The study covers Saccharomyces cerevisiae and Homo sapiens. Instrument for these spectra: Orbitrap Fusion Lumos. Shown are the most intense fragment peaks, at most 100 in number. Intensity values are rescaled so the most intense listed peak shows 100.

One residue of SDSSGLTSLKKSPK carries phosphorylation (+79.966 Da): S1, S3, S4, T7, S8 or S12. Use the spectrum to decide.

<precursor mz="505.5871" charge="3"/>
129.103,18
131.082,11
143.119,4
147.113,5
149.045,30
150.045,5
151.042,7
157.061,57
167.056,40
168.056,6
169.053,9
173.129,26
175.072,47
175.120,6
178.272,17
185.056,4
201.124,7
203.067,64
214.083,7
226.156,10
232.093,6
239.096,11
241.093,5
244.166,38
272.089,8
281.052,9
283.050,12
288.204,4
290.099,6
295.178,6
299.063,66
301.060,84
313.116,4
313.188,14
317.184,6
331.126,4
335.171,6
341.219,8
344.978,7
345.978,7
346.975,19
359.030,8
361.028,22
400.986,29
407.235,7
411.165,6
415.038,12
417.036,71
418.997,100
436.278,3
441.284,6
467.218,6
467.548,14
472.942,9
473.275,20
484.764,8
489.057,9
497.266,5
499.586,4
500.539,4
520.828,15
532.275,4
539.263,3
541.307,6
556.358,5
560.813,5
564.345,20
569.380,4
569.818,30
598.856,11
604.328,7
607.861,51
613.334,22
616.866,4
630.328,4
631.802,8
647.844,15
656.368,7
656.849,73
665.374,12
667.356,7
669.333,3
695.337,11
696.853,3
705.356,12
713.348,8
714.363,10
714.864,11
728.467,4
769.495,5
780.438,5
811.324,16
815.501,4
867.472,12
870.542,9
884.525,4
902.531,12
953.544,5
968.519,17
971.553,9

Agreement with y3+ at 411.165, y5+ at 667.356 and y6+ at 780.438 is found for S12 but not for S8. y3+ at 411.165, y5+ at 667.356 and y7+ at 867.472: consistent with S12, not with T7. S12 accounts for y10++ at 569.818, y7+ at 867.472 and y8+ at 968.519, which S4 cannot do. SDSSGLTSLKKS[Phospho]PK, with S12 as the site.

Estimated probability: 99%
Fragment assignments: y1-H2O+ at 129.103, y1+ at 147.113, a2+ at 175.072, b2-H2O+ at 185.056, b2+ at 203.067, internal SSG-H2O at 214.083, y2-H2O+ at 226.156, internal SSG at 232.093, y2+ at 244.166, b3-H2O+ at 272.089, b3+ at 290.099, y3-H3PO4+ at 313.188, y3+ at 411.165, y4-H3PO4+ at 441.284, y8++ at 484.764, p-H2O+++ at 499.586, y10-H3PO4++ at 520.828, y4+ at 539.263, y9++ at 541.307, y10-H2O++ at 560.813, y11-H3PO4++ at 564.345, y5-H3PO4+ at 569.380, y10++ at 569.818, y11-H2O++ at 604.328, y12-H3PO4++ at 607.861, y11++ at 613.334, y12-H2O++ at 647.844, y12++ at 656.849, y13-H3PO4++ at 665.374, y5+ at 667.356, y13-H2O++ at 705.356, y13++ at 714.363, y13++ iso1 at 714.864, y7-H3PO4+ at 769.495, y6+ at 780.438, y7+ at 867.472, y8-H3PO4+ at 870.542, y8+ at 968.519